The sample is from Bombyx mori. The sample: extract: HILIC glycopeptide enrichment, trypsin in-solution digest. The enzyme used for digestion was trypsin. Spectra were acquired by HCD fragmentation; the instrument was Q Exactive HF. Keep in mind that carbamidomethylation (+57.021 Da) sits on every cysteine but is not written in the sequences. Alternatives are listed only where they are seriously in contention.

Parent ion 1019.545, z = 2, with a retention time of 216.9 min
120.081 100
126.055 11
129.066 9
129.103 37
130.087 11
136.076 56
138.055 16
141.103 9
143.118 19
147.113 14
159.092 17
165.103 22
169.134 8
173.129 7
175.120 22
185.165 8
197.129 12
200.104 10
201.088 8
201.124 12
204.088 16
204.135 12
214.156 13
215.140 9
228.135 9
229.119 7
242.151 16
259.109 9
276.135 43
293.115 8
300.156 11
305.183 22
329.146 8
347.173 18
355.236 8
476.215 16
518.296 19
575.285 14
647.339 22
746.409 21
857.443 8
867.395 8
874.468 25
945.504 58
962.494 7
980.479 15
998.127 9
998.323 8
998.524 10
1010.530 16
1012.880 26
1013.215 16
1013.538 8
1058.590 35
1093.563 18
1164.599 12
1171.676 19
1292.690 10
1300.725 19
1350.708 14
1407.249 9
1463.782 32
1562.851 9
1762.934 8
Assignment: no reliable match
Measured neutral mass: 2037.075 Da